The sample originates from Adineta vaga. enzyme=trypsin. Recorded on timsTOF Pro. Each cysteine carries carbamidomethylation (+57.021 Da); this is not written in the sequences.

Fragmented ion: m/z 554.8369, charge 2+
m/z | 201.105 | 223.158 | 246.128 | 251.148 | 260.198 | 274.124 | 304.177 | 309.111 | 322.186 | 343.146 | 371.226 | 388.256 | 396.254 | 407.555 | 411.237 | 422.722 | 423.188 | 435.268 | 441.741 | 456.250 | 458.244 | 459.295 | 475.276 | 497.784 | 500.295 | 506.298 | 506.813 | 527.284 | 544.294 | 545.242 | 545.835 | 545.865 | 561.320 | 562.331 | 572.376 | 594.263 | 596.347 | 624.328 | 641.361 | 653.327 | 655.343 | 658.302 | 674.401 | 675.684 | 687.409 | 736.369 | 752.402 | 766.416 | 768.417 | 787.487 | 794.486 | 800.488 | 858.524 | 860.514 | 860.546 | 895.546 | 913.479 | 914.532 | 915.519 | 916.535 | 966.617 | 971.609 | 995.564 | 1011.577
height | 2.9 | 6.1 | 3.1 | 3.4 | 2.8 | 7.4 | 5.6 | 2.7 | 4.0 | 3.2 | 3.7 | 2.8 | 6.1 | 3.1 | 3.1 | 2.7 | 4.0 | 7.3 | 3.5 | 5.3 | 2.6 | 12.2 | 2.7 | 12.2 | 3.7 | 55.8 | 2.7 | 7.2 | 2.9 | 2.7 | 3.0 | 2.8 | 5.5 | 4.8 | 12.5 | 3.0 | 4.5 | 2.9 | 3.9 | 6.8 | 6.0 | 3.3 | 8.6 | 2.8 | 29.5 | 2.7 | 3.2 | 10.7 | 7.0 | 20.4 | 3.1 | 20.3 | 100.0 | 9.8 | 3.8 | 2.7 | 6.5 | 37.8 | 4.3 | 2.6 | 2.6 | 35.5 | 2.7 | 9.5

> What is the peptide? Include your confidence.
HLALICILR
How sure: near certain
Next best: none

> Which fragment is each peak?
ion	m/z
a2	223.16
b2	251.15
b3-H2O	304.18
b3	322.19
b7^2+	411.24
b4	435.27
int. ALIC	458.24
y4-NH3	544.29
precursor-H2O^2+	545.84
y4	561.32
y5	674.40
y6	787.49
y7	858.52
b8-H2O	916.54
y8	971.61
Probably co-isolated: VPNLDLAQLK [z=2] - y2 260.20, y3 388.26, y4 459.30, y5 572.38, y7 800.49, y8 914.53, y9 1011.58